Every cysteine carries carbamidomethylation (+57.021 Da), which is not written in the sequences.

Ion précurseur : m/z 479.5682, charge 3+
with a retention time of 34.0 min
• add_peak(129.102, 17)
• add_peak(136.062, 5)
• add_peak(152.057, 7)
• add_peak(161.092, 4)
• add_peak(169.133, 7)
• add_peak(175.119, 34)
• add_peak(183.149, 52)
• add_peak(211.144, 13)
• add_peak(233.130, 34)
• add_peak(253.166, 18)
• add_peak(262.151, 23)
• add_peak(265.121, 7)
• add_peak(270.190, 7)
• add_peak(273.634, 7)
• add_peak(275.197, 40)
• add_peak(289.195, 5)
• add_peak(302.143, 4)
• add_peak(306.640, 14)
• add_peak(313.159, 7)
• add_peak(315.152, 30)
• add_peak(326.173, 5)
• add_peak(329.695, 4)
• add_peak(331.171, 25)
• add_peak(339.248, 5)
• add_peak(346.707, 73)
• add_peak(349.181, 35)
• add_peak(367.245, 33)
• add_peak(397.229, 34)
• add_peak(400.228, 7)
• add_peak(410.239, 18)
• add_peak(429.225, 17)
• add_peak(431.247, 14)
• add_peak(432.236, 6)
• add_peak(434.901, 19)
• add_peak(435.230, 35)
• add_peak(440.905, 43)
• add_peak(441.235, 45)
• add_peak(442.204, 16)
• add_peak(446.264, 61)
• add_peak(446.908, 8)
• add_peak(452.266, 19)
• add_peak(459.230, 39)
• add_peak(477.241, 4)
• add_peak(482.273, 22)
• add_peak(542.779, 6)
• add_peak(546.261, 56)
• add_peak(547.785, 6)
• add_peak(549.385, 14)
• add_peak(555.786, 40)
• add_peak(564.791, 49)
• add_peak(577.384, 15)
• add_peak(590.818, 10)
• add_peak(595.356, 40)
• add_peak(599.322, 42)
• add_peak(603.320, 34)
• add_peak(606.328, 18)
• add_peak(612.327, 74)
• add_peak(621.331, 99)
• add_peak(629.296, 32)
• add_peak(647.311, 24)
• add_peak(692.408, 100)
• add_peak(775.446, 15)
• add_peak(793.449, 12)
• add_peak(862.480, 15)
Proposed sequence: PLRPLDTS(+79.97)QSSR
Est. probability: 60%
Not ruled out: PLRPLDTSQS(+79.97)SR (35%)
Protein: E3 ubiquitin-protein ligase CBL (CBL, P22681); Location: 707-718; Observed mass: 1435.683 Da
Annotation (top candidate): 175.119 = y(1); 262.151 = y(2); 349.181 = y(3); 477.241 = y(4); 211.144 = b(2); 367.245 = b(3); 577.384 = b(5); 289.195 = b(5)(2+); 692.408 = b(6); 346.707 = b(6)(2+); 793.449 = b(7); 397.229 = b(7)(2+); 331.171 = y(3)-H2O; 459.230 = y(4)-H2O; 546.261 = y(5)-H3PO4; 273.634 = y(5)-H3PO4(2+); 647.311 = y(6)-H3PO4; 564.791 = y(10)-H3PO4(2+); 621.331 = y(11)-H3PO4(2+); 775.446 = b(7)-H2O; 862.480 = b(8)-H3PO4; 183.149 = a(2); 339.248 = a(3); 549.385 = a(5); 446.908 = p-H3PO4(3+); 270.190 = internal LR; 326.173 = internal PLD; 482.273 = internal RPLD

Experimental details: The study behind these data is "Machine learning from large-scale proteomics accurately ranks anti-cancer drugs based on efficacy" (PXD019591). The sample was prepared from Homo sapiens. Urea lysis, trypsin digestion, Oasis HLB desalting, TiO2 phosphopeptide enrichment; LC-MS/MS on Dionex UltiMate 3000 with Q Exactive Plus, 60 min gradient, data-dependent HCD acquisition. Conditions of this sample: material: cancer cell line. Peptides were produced with trypsin as the protease. Note that the instrument was Q Exactive Plus.